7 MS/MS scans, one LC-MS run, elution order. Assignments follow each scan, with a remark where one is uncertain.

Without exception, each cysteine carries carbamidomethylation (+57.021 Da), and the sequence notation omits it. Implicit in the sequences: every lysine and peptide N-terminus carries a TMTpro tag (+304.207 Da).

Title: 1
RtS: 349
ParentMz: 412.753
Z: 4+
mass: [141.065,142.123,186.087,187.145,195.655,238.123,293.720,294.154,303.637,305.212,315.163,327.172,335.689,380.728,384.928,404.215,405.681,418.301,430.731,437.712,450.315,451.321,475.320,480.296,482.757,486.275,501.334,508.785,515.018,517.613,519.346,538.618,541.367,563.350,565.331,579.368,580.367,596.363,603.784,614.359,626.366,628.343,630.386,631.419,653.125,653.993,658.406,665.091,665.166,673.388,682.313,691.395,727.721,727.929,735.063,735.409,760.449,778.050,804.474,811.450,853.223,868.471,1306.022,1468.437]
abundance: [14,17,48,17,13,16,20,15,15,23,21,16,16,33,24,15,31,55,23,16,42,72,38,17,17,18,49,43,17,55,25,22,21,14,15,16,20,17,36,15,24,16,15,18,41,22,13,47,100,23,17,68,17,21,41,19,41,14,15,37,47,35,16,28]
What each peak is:
451.32,y(1)+
580.37,y(2)+
760.45,y(4)+
380.73,y(4)++
508.79,y(7)++
565.33,y(8)++
418.30,b(1)+
519.35,b(2)+
501.33,b(2)-H2O+
305.21,intact tag
Best match: ITIGQAPT[-18.0106]EK 85%
Chemical formula: C62[13C]14H128N14[15N]4O21
Monoisotopic mass: 1646.9853 Da
Cleavages seen: 6 of 9
Measured neutral mass: 1646.983 Da
Order taken from the database: G4-A6, P7-T8

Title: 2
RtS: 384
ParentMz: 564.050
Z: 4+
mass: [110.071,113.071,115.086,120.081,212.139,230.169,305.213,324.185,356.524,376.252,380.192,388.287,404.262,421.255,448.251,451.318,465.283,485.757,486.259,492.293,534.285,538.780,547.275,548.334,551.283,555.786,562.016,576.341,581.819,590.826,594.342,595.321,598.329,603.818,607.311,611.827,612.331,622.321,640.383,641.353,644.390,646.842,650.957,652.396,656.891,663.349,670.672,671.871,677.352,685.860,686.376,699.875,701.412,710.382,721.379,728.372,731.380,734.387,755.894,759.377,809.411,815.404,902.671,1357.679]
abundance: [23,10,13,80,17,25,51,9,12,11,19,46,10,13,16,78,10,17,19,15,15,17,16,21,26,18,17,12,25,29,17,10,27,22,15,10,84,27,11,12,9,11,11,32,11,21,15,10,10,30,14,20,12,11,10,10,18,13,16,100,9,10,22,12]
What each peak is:
451.32,y(1)+
652.40,y(3)+
551.28,b(2)+
622.32,b(3)+
759.38,b(4)+
380.19,b(4)++
555.79,b(7)++
612.33,b(8)++
685.86,b(9)++
721.38,b(10)++
548.33,y(2)-NH3+
547.28,b(7)-NH3++
603.82,b(8)-NH3++
677.35,b(9)-NH3++
731.38,a(4)+
465.28,int. PPR[+0.9840]L
110.07,immonium H
120.08,immonium F
305.21,intact tag
Best match: MDAHPPR[+0.9840]LFACSNK 80%
Measured neutral mass: 2252.171 Da

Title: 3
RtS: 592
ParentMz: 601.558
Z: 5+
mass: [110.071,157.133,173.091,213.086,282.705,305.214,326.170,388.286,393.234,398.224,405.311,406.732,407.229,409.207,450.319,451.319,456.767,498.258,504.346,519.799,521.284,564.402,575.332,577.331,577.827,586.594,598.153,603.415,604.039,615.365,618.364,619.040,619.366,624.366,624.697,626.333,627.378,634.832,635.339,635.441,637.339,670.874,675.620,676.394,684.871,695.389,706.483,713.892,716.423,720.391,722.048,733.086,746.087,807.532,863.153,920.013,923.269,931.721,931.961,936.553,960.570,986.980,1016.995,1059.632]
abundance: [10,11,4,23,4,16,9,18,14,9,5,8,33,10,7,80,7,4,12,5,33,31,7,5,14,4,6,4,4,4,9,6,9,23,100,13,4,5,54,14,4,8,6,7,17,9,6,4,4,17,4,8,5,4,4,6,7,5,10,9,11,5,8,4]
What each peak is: no ion series assigned
Best match: no peptide assigned
Measured neutral mass: 3002.754 Da

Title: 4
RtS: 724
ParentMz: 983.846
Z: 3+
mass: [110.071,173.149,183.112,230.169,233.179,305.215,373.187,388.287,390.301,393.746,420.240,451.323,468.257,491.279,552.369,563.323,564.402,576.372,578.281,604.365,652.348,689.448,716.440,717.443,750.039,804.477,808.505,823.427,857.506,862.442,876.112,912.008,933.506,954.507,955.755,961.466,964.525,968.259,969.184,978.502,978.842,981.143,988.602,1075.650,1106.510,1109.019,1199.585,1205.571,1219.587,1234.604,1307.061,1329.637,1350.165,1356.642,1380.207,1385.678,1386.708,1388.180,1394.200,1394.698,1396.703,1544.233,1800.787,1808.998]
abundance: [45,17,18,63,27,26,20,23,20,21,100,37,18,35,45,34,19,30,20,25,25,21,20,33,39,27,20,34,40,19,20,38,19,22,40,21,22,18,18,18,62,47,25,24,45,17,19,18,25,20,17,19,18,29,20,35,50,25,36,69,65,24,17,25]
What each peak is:
451.32,y(1)+
552.37,y(2)+
1106.51,y(6)+
1219.59,y(7)+
1356.64,y(8)+
420.24,b(1)+
491.28,b(2)+
604.37,b(3)+
717.44,b(4)+
804.48,b(5)+
988.60,b(7)+
1075.65,b(8)+
1199.59,b(18)++
857.51,b(6)-H2O+
576.37,a(3)+
689.45,a(4)+
110.07,immonium H
305.22,intact tag
Best match: DALLSALSIQNYHLECNETK, carrying a sodium ion in place of a proton (+21.982 Da) at an undetermined site 90%
Measured neutral mass: 2948.516 Da

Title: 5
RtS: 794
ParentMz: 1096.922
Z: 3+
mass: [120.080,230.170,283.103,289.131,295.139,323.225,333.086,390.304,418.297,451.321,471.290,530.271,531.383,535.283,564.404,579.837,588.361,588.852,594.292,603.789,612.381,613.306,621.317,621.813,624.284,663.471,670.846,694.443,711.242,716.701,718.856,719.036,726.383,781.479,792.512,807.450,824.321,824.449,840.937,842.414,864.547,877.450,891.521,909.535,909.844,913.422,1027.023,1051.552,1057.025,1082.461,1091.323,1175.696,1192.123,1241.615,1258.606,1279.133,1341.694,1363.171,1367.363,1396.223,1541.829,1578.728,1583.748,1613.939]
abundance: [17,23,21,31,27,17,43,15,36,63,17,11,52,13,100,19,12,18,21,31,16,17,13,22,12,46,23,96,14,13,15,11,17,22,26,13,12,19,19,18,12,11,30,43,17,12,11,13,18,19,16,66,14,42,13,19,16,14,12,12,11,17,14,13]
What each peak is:
451.32,y(1)+
564.40,y(2)+
663.47,y(3)+
792.51,y(4)+
1175.70,y(8)+
418.30,b(1)+
531.38,b(2)+
694.44,b(3)+
781.48,b(4)+
909.54,b(5)+
1241.62,b(8)+
579.84,y(8)-NH3++
891.52,b(5)-H2O+
1051.55,b(6)-H2O+
840.94,b(12)-H2O++
390.30,a(1)+
333.09,int. CGD
Best match: ILYSQCGDVMRALGQN[+0.9840]PTNAEVLK selected as M+2 75% / ILYSQCGDVMRALGQ[+0.9840]NPTNAEVLK selected as M+2 10%
Measured neutral mass: 3287.744 Da (M+2 peak)

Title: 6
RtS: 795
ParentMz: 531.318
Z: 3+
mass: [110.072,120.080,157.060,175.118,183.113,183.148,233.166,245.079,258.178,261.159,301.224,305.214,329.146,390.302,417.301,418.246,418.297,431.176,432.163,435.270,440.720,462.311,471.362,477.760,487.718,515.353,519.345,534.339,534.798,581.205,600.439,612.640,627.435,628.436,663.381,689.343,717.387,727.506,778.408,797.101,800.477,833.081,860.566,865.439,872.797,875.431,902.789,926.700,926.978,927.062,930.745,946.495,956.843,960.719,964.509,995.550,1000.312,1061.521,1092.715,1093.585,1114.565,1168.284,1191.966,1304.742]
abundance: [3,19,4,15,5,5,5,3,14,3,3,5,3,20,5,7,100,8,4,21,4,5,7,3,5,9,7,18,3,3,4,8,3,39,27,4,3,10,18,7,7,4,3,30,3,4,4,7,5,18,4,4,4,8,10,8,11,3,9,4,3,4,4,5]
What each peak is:
175.12,y(1)+
435.27,y(3)+
534.34,y(4)+
663.38,y(5)+
778.41,y(6)+
865.44,y(7)+
964.51,y(8)+
418.30,b(1)+
515.35,b(2)+
628.44,b(3)+
727.51,b(4)+
1304.74,b(9)+
418.25,y(3)-NH3+
946.50,y(8)-H2O+
390.30,a(1)+
600.44,a(3)+
233.17,int. FI-CO
261.16,int. FI
431.18,int. VSDE
120.08,immonium F
305.21,intact tag
Best match: LPLVSDEVFIR 99%
Chemical formula: C68[13C]7H123N15[15N]2O20
Monoisotopic mass: 1590.9306 Da
Cleavages seen: 10 of 10
Measured neutral mass: 1590.932 Da
Order taken from the database: none

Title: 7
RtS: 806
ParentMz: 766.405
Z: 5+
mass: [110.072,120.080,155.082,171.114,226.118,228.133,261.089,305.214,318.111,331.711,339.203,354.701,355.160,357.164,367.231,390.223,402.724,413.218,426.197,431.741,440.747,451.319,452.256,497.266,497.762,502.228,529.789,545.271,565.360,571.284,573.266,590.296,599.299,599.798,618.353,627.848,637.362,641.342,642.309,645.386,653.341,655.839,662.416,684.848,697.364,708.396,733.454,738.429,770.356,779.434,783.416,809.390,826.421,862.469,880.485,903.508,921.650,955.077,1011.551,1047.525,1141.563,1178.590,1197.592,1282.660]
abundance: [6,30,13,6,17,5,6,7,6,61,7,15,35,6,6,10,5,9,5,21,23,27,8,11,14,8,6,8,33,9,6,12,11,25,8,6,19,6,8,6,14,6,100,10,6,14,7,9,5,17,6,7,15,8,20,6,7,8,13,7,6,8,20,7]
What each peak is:
451.32,y(1)+
565.36,y(2)+
662.42,y(3)+
331.71,y(3)++
733.45,y(4)+
367.23,y(4)++
637.36,b(3)+
708.40,b(4)+
779.43,b(5)+
880.49,b(6)+
1197.59,b(9)+
645.39,y(3)-NH3+
862.47,b(6)-H2O+
155.08,int. PG
171.11,int. GI
226.12,int. APG
228.13,int. GIG
261.09,int. ME
318.11,int. MEG
355.16,int. PGAE
413.22,int. PPAF
502.23,int. PGAEF
573.27,int. PGAEFA
120.08,immonium F
305.21,intact tag
Best match: FGQAATMEGIGAIGGTPPAFN[+0.9840]RAAPGAEFAPNK selected as M+2 85%
Chemical formula: C159[13C]14H267N41[15N]4O50S
Monoisotopic mass: 3824.9805 Da
Cleavages seen: 9 of 32
Measured neutral mass: 3826.989 Da (M+2 peak)
Order taken from the database: F1-Q3, M7-G9, I10-F29

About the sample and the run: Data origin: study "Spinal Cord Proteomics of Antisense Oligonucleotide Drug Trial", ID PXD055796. Sample species: Homo sapiens. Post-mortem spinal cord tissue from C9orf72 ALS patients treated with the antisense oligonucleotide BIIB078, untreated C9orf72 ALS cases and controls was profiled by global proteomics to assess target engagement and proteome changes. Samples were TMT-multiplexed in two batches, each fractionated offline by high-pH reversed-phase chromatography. Experimental condition: run type: fraction series; material: spinal cord tissue; extract: high-pH reversed-phase peptide fraction; fraction: 06. For digestion, trypsin was used. The peptide ions were fragmented by HCD; the mass spectrometer was Orbitrap Astral.